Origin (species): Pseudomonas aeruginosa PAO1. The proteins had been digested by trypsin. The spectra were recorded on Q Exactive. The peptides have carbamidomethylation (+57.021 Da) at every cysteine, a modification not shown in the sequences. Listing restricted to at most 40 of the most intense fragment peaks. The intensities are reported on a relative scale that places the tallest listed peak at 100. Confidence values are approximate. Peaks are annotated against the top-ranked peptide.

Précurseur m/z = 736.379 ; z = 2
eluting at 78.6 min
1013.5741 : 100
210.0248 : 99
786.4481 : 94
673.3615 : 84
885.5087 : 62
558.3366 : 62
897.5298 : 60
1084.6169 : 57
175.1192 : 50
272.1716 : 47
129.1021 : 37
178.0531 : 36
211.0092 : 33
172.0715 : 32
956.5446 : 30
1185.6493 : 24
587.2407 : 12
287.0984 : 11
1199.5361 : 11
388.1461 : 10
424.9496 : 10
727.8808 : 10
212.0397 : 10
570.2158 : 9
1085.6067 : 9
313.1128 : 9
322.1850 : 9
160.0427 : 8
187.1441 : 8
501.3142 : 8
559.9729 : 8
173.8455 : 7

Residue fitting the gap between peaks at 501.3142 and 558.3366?
The gap equals 57.0224 and corresponds to glycine (G), which has a residue mass of 57.0215.

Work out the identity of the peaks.
172.0715 [b2]; 175.1192 [y1]; 287.0984 [b3]; 388.1461 [b4]; 501.3142 [y5]; 558.3366 [y6]; 570.2158 [b7-NH3]; 587.2407 [b7]; 673.3615 [y7]; 786.4481 [y8]; 885.5087 [y9]; 956.5446 [y10]; 1013.5741 [y11]; 1084.6169 [y12]; 1185.6493 [y13]

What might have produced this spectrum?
{"NGDTAGAVLN[+0.9840]GGGLVR": "99%"}

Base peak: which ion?
At m/z 1013.5741: y11, corresponding to the last 11 residues (GAVLNGGGLVR), charge 1+.

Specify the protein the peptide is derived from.
Filamentous haemagglutinin FhaB/tRNA nuclease CdiA-like TPS domain-containing protein (PA4625, Q9HVG6), residues 1261 to 1276.

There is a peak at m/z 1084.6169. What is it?
The ion observed at m/z 1084.6169 is y12. It represents the last 12 residues (AGAVLNGGGLVR), charge 1+.